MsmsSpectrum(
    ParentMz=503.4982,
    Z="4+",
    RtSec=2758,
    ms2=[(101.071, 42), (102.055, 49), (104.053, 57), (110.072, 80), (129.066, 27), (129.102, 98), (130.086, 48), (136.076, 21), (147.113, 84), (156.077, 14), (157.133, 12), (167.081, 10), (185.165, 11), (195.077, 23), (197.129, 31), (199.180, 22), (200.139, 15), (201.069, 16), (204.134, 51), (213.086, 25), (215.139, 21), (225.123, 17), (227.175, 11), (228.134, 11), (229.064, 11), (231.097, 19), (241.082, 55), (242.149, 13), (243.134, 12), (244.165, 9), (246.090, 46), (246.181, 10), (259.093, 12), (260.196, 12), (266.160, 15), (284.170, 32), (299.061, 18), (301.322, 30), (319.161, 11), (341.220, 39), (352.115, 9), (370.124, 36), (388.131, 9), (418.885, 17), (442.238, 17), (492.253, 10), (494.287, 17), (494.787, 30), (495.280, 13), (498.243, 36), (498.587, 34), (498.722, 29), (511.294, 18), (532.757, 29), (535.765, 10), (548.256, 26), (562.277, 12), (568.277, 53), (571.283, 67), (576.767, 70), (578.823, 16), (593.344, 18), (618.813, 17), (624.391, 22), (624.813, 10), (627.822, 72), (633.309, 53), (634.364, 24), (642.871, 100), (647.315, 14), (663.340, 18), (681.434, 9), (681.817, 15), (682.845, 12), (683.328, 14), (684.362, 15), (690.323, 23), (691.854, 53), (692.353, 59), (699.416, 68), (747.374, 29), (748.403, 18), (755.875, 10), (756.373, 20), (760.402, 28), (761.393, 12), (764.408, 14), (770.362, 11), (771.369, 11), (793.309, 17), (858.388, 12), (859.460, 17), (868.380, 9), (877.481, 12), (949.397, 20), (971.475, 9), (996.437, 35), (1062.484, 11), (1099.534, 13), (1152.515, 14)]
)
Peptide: EEELQGALARGDDETLHK, 99%
Formula: C83H135N25O33
Error: -0.9 ppm
Share of listed intensity explained: 37%
Bond coverage: 10 of 17
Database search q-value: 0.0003
Protein: Myosin-10 (Myh10, Q61879)
Protein positions: 1089-1106
Fragment assignments:
101.071	Q immonium
102.055	a1
110.072	H immonium
129.102	y1-H2O
130.086	y1-NH3
147.113	y1
231.097	a2
241.082	b2-H2O
242.149	internal GAL
259.093	b2
266.160	y2-H2O
284.170	y2
370.124	b3-H2O
388.131	b3
418.885	y11 3+
535.765	y9 2+
562.277	y10-H2O 2+
571.283	y10 2+
618.813	y11-H2O 2+
627.822	y11 2+
663.340	y12 2+
682.845	y13-H2O 2+
691.854	y13 2+
692.353	y13 2+ iso1
747.374	y14-NH3 2+
755.875	y14 2+

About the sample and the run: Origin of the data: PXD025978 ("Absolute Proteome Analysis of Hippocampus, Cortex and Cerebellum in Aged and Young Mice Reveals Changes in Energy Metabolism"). The material is from Mus musculus. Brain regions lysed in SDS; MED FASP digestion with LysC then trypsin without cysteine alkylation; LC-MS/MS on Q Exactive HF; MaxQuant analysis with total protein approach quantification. Sample conditions: strain: C57BL/10J; extract: SDS lysate, MED FASP LysC and trypsin digest. Cleavage enzyme: trypsin. MS2 spectra: HCD, acquired on Q Exactive HF.